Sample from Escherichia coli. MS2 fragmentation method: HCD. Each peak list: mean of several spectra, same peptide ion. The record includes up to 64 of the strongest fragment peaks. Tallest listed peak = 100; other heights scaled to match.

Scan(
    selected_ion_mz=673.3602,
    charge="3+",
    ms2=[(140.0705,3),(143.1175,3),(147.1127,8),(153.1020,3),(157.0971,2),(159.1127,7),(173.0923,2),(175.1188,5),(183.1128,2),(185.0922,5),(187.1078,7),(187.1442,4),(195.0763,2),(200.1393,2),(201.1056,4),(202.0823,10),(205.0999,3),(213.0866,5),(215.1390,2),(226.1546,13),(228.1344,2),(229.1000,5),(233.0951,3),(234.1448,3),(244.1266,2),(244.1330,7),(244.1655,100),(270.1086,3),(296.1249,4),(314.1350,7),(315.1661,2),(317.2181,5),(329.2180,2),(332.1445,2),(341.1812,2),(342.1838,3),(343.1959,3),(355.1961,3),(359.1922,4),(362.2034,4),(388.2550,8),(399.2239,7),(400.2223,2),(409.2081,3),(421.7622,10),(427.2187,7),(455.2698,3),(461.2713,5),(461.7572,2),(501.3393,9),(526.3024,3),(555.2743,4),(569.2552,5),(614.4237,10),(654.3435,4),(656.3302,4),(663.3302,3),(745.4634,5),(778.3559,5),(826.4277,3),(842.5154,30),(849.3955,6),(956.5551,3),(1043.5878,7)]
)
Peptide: ETTLQVATMSNPMILAGLK [0.99]
Modifications: none
Molecular formula: C87H152N22O28S2
Theoretical neutral mass: 2017.0588 Da
Explained intensity: 37%
Bonds covered: 10 of 18
Taxon: Escherichia coli
Residues whose order the peaks leave open: E1-T3, L4-M9, G17-L18
Fragment matches:
  842.5154 y8
  614.4237 y6
  421.7622 y8^2+
  501.3393 y5
  388.2550 y4
  147.1127 y1
  159.1127 y3^2+
  427.2187 b4-H2O
  1043.5878 y10
  314.1350 b3-H2O
  317.2181 y3
  745.4634 y7
  213.0866 b2-H2O
  654.3435 b6-H2O
  555.2743 b5-H2O
  826.4277 b8-H2O
  956.5551 y9
  342.1838 internal-PMI
  343.1959 internal-TLQ
  455.2698 internal-PMIL
  526.3024 internal-PMILA
  400.2223 internal-QVAT
  332.1445 b3